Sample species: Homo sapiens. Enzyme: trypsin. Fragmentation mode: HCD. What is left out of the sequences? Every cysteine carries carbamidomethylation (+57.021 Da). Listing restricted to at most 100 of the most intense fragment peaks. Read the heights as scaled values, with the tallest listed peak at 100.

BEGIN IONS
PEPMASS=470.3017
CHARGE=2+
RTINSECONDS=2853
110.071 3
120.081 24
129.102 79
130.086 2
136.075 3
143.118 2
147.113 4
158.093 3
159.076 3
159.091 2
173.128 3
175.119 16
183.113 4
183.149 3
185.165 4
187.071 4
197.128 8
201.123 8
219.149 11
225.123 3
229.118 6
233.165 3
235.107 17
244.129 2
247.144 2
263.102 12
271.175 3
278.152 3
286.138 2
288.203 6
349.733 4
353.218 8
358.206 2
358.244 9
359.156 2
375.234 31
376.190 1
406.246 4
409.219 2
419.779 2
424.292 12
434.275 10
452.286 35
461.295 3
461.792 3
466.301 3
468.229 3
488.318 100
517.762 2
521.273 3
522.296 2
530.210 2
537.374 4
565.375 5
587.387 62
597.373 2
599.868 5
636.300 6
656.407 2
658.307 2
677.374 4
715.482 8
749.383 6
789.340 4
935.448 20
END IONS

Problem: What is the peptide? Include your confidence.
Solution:
1. (-17.03)-QLKVLSLR (confidence 99%)

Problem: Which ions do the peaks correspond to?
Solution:
mz,ion
158.09,y1-NH3
173.13,internal-LS-CO
175.12,y1
183.11,internal-LS-H2O
197.13,a2
201.12,internal-LS
225.12,b2
271.18,y2-NH3
288.20,y2
349.73,y6-NH3^2
353.22,b3
358.21,y3-NH3
358.24,y6^2
375.23,y3
424.29,a4
434.28,b4-H2O
452.29,b4
461.30,p-H2O^2
461.79,p-NH3^2
488.32,y4
537.37,a5
565.38,b5
587.39,y5
715.48,y6

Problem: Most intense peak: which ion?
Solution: The m/z 488.318 peak is y4, meaning the last 4 residues (LSLR), charge 1+.

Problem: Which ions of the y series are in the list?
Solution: y1, y2, y3, y4, y5 and y6.

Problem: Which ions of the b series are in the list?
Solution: b2, b3, b4 and b5.